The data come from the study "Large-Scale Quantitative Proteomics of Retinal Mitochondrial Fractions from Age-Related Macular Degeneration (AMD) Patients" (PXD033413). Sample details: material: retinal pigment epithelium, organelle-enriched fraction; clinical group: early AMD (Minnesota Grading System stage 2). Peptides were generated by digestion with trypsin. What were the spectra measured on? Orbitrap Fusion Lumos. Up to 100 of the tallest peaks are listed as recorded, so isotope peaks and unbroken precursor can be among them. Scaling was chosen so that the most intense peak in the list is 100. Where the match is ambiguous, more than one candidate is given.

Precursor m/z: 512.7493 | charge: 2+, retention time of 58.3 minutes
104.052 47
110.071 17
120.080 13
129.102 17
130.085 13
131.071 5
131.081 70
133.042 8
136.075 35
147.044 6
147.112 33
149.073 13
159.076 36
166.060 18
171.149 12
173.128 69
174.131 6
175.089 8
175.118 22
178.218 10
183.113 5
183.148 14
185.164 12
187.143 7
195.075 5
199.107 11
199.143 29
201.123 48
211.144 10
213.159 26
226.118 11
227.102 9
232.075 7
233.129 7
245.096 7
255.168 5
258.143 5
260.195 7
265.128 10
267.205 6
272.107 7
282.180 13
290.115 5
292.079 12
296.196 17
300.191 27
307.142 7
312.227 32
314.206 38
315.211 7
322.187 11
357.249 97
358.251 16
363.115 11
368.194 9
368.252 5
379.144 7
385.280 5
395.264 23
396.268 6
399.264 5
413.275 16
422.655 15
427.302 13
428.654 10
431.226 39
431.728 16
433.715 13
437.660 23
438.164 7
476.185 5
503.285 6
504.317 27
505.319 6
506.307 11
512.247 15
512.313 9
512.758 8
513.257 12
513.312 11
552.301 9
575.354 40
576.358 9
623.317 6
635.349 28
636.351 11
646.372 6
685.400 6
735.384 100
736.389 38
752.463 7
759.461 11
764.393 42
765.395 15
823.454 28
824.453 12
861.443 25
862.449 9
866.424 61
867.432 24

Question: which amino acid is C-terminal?
Lysine [K].

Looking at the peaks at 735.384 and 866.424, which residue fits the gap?
Gap 131.040: methionine (M), residue mass 131.040.

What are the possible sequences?
SAMC(cam)AFPIK
Chance of being right: 99%
Competing matches: nothing close

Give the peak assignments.
104.05 (Imm-M); 120.08 (Imm-F); 129.10 (y1-18); 130.09 (y1-17); 131.08 (a2); 133.04 (Imm-C(cam)); 147.11 (y1); 159.08 (b2); 260.20 (y2); 272.11 (b3-18); 290.12 (b3); 357.25 (y3); 358.25 (y3 13C); 363.12 (internal AMC(cam)); 368.19 (y6^2+); 379.14 (internal C(cam)AF); 433.72 (y7^2+); 504.32 (y4); 505.32 (y4 13C); 575.35 (y5); 576.36 (y5 13C); 735.38 (y6); 736.39 (y6 13C); 866.42 (y7); 867.43 (y7 13C)
Likely also present: YPEEFALR, 2+, precursor 512.76. Ions: 175.12 (y1); 506.31 (y4); 635.35 (y5); 764.39 (y6); 861.44 (y7)